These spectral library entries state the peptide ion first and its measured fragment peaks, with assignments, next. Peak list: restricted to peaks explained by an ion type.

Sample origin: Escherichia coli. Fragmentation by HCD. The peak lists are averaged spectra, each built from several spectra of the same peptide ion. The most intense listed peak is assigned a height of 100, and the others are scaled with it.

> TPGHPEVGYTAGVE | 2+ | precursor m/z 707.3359
102.06 [16] "imm. E"
110.07 [32] "imm. H"
130.05 [16] "y1-H2O"
136.08 [49] "imm. Y"
148.06 [87] "y1"
171.11 [12] "a2"
173.09 [11] "int TA"
199.11 [6] "b2"
227.10 [13] "int PE"
228.13 [13] "a3"
230.11 [12] "int TAG"
247.13 [35] "y2"
304.15 [7] "y3"
329.18 [7] "int TAGV"
375.18 [10] "y4"
460.72 [9] "b9-H2O++"
469.72 [9] "b9++"
511.24 [42] "b10-H2O++"
546.76 [22] "b11-H2O++"
555.76 [12] "b11++"
575.27 [24] "b12-H2O++"
584.27 [21] "b12++"
690.36 [9] "a7"
700.34 [7] "b7-H2O"
718.35 [20] "b7"
775.37 [24] "b8"
920.43 [9] "b9-H2O"
938.44 [30] "b9"
1021.47 [18] "y10"
1039.49 [18] "b10"
1040.48 [8] "b10 isotope"
1092.50 [9] "b11-H2O"
1110.52 [19] "b11"
1149.53 [13] "b12-H2O"
1167.54 [100] "b12"
Match confidence: 99%

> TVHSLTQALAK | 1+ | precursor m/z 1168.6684
110.07 [28] "imm. H"
207.09 [3] "int HS-H2O"
225.10 [4] "int HS"
301.15 [5] "int TQA"
331.24 [3] "y3"
338.18 [43] "b3"
425.21 [28] "b4"
510.31 [5] "a5"
520.29 [34] "b5-H2O"
530.33 [17] "y5"
538.30 [24] "b5"
611.35 [3] "a6"
621.33 [23] "b6-H2O"
631.38 [36] "y6"
639.34 [24] "b6"
744.47 [15] "y7"
749.39 [29] "b7-H2O"
767.40 [36] "b7"
810.45 [8] "a8"
820.43 [22] "b8-H2O"
821.42 [3] "b8-NH3"
831.49 [28] "y8"
838.44 [100] "b8"
923.53 [12] "a9"
933.51 [15] "b9-H2O"
950.54 [5] "y9-H2O"
951.53 [64] "b9"
968.55 [29] "y9"
1004.54 [4] "b10-H2O"
1022.56 [48] "b10"
1150.67 [20] "precursor-H2O"
Match confidence: 99%